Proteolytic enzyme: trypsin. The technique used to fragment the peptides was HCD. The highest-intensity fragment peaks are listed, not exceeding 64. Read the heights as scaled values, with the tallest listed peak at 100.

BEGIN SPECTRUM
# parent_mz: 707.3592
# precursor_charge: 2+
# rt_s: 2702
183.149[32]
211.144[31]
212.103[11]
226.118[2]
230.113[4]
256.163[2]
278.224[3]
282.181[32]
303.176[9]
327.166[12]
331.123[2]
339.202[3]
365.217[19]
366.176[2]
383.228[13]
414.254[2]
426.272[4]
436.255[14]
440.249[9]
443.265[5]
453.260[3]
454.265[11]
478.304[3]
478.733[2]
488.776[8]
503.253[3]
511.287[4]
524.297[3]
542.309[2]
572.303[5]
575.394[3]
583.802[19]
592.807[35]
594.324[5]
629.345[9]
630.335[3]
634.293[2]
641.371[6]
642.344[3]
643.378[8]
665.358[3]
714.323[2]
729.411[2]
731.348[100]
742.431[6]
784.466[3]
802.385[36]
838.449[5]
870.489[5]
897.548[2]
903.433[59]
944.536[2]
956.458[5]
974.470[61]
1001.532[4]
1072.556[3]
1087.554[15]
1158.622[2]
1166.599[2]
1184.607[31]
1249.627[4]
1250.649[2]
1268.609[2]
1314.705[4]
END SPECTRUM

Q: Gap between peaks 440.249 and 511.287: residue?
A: The residue mass of alanine (A) is 71.037, which matches the gap of 71.038.

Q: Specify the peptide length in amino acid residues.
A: A total of 13 residues.

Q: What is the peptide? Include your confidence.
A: [Carbamyl]-SVPLATAPMAEQR - 99%

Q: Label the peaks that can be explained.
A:
731.35: y6
974.47: y9
903.43: y8
802.39: y7
592.81: y11^2+
282.18: int. PLA
183.15: int. PL-CO
1184.61: y11
211.14: int. PL
583.80: y11-H2O^2+
1087.55: y10
383.23: int. PLAT
327.17: b3
212.10: b2-H2O
454.27: int. PLATA
303.18: y2
440.25: b4
956.46: y9-H2O
594.32: b6-H2O
230.11: b2
511.29: b5
665.36: b7-H2O
503.25: y4
642.34: y12^2+
478.73: y9-H2O^2+
1166.60: y11-H2O
366.18: y6^2+
634.29: y5
714.32: y6-NH3

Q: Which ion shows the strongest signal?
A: The signal at m/z 731.348 corresponds to y6, namely the last 6 residues (PMAEQR), charge 1+.

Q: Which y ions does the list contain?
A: y2, y4, y5, y6, y7, y8, y9, y10, y11 and y12.

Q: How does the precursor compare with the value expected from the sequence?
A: From the calculated m/z, 707.3614, an error of -3.1 ppm follows.

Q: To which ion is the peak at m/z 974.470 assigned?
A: Identity of m/z 974.470: y9 - the last 9 residues (ATAPMAEQR), charge 1+.